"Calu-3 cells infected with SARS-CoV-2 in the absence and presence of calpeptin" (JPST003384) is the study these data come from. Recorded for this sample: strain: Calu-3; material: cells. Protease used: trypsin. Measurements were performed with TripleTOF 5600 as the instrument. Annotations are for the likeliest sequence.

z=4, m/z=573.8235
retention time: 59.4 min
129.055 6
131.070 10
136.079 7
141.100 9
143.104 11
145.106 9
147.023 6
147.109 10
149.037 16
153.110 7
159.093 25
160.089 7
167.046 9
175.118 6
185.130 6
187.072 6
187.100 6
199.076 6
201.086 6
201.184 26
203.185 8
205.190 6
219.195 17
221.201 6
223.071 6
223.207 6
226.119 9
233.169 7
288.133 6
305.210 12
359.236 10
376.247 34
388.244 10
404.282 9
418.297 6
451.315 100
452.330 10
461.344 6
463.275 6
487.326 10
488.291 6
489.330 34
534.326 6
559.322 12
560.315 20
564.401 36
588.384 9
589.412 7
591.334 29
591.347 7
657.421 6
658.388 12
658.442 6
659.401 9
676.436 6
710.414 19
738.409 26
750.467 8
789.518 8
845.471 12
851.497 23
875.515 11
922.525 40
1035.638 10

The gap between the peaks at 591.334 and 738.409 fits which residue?
Observed 147.075, residue mass 147.068, matched to phenylalanine (F).

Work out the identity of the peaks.
| m/z | ion |
|---|---|
| 451.315 | y_1 |
| 564.401 | y_2 |
| 750.467 | y_4 |
| 534.326 | b_2 |
| 591.334 | b_3 |
| 738.409 | b_4 |
| 851.497 | b_5 |
| 922.525 | b_6 |
| 710.414 | a_4 |
| 305.210 | intact tag |

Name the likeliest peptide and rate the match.
[+304.2054]-TQGFLALFSGDTGEIK[+304.2054] 0.99

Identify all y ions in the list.
y1, y2 and y4.

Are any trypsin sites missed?
The peptide contains none.

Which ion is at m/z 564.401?
The m/z 564.401 peak is y_2, meaning the last 2 residues (IK), charge 1+.